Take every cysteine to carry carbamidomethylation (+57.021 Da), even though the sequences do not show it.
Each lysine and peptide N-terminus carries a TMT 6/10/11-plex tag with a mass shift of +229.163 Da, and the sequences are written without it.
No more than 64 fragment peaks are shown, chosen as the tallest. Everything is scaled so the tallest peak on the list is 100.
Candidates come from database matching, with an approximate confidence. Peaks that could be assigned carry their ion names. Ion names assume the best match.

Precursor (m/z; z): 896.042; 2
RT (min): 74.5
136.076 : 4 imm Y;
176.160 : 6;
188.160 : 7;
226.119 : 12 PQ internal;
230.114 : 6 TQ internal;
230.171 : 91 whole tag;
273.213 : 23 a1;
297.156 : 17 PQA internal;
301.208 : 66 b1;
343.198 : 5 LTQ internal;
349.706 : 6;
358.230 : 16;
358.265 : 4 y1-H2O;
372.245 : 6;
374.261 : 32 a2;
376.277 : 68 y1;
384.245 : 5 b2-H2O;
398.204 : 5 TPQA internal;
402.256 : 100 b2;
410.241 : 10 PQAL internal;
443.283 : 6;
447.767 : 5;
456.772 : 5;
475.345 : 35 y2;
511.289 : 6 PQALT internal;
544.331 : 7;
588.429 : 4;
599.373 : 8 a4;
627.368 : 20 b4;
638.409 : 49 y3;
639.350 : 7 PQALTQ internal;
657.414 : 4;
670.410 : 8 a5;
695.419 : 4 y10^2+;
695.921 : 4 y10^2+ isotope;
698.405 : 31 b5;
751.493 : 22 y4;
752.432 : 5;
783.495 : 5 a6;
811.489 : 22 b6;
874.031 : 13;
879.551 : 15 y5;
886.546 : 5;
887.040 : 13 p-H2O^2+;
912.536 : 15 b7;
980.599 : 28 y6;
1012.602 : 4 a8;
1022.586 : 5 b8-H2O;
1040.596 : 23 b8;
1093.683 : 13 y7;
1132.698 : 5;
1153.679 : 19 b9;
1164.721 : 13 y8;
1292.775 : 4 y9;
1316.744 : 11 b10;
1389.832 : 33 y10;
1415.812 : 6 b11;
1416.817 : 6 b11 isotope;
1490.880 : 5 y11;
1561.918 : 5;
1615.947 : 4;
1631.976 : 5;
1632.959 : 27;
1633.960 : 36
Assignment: ATPQALTQIYVK
Conf.: almost certain, 99%
Lower-ranked matches: none found
PTMs: only the fixed ones
Intensity explained: 83%
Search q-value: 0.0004
Another precursor seems to contribute: AAATISANSALIVK (2+), giving 372.245 b2, 443.283 b3, 544.331 b4, 588.429 y3, 657.414 b5

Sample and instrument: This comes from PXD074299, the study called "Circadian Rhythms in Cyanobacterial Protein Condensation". The sample under study is from Synechococcus elongatus PCC 7942 = FACHB-805. Conditions of this sample: strain: PCC 7942; time: dusk; extract: soluble supernatant fraction. The protease here was trypsin. Peptides were fragmented with HCD and the spectra were recorded on Orbitrap Fusion Lumos.